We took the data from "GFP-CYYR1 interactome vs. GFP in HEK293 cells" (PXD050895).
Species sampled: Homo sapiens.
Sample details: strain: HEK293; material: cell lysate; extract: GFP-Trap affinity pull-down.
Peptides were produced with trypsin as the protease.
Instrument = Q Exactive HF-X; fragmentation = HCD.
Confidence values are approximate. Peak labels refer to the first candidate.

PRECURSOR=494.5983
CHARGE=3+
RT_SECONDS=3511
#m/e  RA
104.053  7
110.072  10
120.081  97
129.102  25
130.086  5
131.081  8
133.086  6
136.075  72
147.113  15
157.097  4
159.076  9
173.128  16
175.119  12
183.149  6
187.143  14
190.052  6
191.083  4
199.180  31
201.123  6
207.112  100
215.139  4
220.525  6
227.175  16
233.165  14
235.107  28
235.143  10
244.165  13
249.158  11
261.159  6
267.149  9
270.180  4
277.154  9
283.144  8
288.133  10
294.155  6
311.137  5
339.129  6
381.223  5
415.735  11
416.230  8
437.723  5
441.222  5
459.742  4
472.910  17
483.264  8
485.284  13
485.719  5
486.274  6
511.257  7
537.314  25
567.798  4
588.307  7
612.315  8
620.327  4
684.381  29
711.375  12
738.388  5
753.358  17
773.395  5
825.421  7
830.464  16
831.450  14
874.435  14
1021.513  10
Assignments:
ion	m/z
Imm-H	110.072
Imm-F	120.081
y1-H2O+	129.102
y1-NH3+	130.086
Imm-Y	136.075
y1+	147.113
internal IL-CO	199.180
y2-NH3+	201.123
a2+	207.112
internal IL	227.175
internal LF-CO	233.165
b2+	235.107
internal YI-CO	249.158
internal LF	261.159
internal YI	277.154
internal FY-CO	283.144
internal FY	311.137
y7++	437.723
y4+	483.264
y8++	511.257
y9++	567.798
y5+	612.315
y6+	711.375
y7+	874.435
y8+	1021.513
Match: AYILFYVEHQAK, probability 99%
PTMs: none
Formula: C72H104N16O18
Mass error: +1.1 ppm
Intensity explained: 59%
Cleavages seen: 8 of 11
Source protein: Ubiquitin carboxyl-terminal hydrolase 3 (USP3, Q9Y6I4)
Species: Homo sapiens
Residues whose order the peaks leave open: A1-Y2, H9-A11